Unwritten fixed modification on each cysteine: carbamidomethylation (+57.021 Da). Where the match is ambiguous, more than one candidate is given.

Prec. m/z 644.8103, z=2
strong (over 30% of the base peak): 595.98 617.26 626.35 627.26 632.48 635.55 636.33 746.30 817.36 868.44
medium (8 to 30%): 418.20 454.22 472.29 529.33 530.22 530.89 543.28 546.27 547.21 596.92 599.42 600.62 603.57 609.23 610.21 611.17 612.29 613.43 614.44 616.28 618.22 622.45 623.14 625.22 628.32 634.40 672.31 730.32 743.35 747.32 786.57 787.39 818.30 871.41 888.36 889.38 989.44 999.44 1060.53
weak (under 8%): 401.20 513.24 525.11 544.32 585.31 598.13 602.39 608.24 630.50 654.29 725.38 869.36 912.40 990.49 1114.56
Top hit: DIATAAEAQQDR, confident
Formula: C51H85N17O22; Calculated monoisotopic mass: 1287.6055 Da; Cleavages seen: 10 of 11; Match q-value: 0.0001; Protein: SET domain-containing protein (CHLRE_16g679781v5, A0A2K3CVY7); Protein positions: 177-188; Precursor neutral mass: 1287.606 Da; Order not fixed by the main ion series: D1-I2
Labelled peaks:
mz,ion
418.20,y3
454.22,b5-H2O
472.29,b5
525.11,b6-H2O
530.89,y10++
543.28,b6
544.32,b6 iso1
546.27,y4
547.21,y4 iso1
617.26,y5
618.22,y5 iso1
635.55,precursor-H2O++
654.29,b7-H2O
672.31,b7
725.38,b8-H2O
743.35,b8
746.30,y6
747.32,y6 iso1
817.36,y7
818.30,y7 iso1
871.41,b9
888.36,y8
889.38,y8 iso1
989.44,y9
990.49,y9 iso1
999.44,b10
1060.53,y10
1114.56,b11

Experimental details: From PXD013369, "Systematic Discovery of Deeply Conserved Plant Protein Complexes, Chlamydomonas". The sample was obtained from Chlamydomonas reinhardtii. Recorded for this sample: run type: fraction series; material: whole cells; fraction: 50. The proteins had been digested by trypsin. Fragment ions were generated by CID. MS2 resolution: low (0.5 m/z tolerance).